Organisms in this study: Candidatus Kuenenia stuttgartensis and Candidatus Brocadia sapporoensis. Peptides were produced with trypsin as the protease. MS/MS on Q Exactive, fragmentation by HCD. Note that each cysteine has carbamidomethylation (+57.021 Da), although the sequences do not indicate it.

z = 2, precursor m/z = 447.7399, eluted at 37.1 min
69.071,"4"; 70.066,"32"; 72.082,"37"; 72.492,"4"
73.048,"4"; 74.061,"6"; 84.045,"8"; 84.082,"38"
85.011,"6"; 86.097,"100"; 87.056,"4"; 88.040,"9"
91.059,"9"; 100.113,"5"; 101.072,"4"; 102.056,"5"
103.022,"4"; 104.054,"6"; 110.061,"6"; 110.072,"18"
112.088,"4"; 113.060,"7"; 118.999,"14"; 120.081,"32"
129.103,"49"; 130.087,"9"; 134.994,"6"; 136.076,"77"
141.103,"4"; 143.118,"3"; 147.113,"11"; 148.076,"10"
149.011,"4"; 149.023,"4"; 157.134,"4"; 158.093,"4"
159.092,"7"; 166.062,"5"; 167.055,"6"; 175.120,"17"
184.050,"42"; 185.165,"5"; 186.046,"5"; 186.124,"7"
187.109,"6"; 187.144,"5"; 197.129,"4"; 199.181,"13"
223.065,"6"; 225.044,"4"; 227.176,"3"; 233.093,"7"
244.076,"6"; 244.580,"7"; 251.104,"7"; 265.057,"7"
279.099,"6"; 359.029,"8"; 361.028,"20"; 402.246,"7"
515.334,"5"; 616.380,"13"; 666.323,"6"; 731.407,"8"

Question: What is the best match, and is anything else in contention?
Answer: YDTLNIR
ID confidence: very high, 98%

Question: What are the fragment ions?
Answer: 86.10: immonium L/I, 136.08: immonium Y, 175.12: y1, 616.38: y5, 88.04: immonium D, 731.41: y6, 251.10: a2, 402.25: y3, 279.10: b2, 74.06: immonium T, 515.33: y4, 87.06: immonium N, 158.09: y1-NH3, 112.09: immonium R-NH3

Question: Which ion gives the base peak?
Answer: At m/z 86.097 the ion is immonium L/I, which denotes the immonium ion of leucine or isoleucine.